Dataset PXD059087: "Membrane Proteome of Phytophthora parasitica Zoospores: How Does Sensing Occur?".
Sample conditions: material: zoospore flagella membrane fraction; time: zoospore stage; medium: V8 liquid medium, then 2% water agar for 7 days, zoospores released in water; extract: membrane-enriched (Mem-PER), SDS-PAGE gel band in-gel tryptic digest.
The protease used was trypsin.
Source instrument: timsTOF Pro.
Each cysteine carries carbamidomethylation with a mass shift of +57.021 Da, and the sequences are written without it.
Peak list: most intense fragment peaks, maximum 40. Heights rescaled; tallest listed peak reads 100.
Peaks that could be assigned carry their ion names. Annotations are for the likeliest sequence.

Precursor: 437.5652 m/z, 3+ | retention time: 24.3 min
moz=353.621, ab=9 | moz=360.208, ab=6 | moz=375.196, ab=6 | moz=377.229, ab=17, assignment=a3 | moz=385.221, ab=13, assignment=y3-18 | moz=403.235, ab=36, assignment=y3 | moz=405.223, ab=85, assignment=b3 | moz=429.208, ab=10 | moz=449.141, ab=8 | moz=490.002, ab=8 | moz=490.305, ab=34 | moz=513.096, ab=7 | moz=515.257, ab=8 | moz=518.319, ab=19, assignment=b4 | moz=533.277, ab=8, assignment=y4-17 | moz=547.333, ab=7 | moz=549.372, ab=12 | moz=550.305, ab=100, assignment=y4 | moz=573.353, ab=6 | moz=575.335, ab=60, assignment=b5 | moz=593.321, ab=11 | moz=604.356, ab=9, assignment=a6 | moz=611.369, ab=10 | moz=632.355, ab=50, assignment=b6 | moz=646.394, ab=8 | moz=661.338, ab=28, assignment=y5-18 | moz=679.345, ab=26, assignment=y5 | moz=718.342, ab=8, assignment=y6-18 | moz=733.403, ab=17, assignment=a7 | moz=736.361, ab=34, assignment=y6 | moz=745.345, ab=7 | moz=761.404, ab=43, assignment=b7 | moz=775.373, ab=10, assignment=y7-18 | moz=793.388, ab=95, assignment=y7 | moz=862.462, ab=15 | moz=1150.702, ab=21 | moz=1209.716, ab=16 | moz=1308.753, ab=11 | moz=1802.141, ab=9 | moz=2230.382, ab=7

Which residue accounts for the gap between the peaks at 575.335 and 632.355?
Delta = 57.020; match: glycine (G) (residue mass 57.021).

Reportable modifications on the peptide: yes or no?
No reportable modification.

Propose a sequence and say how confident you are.
RTFLGGEFEVR
Assignment confidence: very strong